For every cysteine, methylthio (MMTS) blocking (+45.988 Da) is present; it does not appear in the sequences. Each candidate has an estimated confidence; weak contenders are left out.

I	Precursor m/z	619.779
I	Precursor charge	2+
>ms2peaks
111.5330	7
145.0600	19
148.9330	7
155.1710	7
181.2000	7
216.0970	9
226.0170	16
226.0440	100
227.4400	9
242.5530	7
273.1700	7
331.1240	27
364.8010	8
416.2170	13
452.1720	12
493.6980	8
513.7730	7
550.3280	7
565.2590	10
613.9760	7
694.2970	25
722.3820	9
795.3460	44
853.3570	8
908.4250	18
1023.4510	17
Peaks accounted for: 452.1720: y3, 565.2590: y4, 694.2970: y5, 795.3460: y6, 908.4250: y7, 1023.4510: y8, 145.0600: b2, 216.0970: b3, 331.1240: b4
Putative IDs:
1) SGADLTEICQR (prob. 99%)
Monoisotopic mass: 1237.5431 Da
Explained intensity: 44%
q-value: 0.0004
Protein match: Transitional endoplasmic reticulum ATPase (VCP, P55072)
Protein positions: 683-693
Protein's organism: Homo sapiens
Peptide ends: one end was not made by the enzyme

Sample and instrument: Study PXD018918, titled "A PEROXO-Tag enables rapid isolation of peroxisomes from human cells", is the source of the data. Taxonomy: Homo sapiens. Sample conditions: strain: HEK293T; material: whole-cell lysate; extract: none (whole-cell digest); pool: Control-PEROXO and HA-PEROXO cells combined, high pH fractionated. The enzyme used for digestion was trypsin. Source instrument: Q Exactive HF-X.